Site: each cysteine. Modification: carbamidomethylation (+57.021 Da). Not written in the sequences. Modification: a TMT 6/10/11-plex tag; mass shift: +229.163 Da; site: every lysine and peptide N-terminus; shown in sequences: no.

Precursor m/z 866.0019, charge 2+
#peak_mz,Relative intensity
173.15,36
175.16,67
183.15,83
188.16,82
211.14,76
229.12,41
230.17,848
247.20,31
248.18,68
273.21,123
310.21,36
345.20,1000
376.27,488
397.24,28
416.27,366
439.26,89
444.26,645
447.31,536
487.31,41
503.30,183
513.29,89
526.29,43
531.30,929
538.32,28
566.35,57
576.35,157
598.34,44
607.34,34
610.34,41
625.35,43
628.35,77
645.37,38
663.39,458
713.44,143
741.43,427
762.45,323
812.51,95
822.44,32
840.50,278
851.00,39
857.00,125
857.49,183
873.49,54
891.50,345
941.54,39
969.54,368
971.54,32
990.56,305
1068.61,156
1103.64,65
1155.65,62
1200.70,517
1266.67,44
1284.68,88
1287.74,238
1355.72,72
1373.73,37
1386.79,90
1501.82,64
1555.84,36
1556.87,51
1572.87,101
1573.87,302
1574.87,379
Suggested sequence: DVSPIVEVSEAK (confidence 99%)
Modifications: only the fixed ones; Chemical formula: C71[13C]8H133N15[15N]2O25; Error: +1.4 ppm; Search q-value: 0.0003; Precursor neutral mass: 1729.989 Da; Order taken from the database: none
Peak assignments:
* 345.20 = b1
* 531.30 = b3
* 230.17 = whole tag
* 444.26 = b2
* 447.31 = y2
* 1200.70 = y9
* 376.27 = y1
* 663.39 = y4
* 741.43 = b5
* 969.54 = b7
* 416.27 = a2
* 891.50 = y6
* 762.45 = y5
* 990.56 = y7
* 840.50 = b6
* 1287.74 = y10
* 857.49 = prec-18^2+i
* 503.30 = a3
* 576.35 = y3
* 1068.61 = b8
* 713.44 = a5
* 857.00 = prec-18^2
* 812.51 = a6
* 1386.79 = y11
* 439.26 = internal PIVE
* 513.29 = b3-18
* 1284.68 = b10
* 183.15 = internal PI-28
* 628.35 = b4
* 211.14 = internal PI
* 1355.72 = b11
* 1103.64 = y8
* 1155.65 = b9
* 873.49 = y6-18
* 1266.67 = b10-18
* 625.35 = internal PIVEVS
* 229.12 = internal VE
* 610.34 = b4-18
* 645.37 = y4-18
* 310.21 = internal PIV
* 397.24 = internal VSPI
* 538.32 = internal PIVEV

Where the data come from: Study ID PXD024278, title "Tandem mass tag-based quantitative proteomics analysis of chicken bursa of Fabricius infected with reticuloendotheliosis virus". This sample is of Gallus gallus origin. The sample: strain: specific-pathogen-free chicken; material: bursa of Fabricius; fraction: 5. The proteins had been digested by trypsin. Tandem mass spectra were obtained on Q Exactive Plus by means of HCD fragmentation.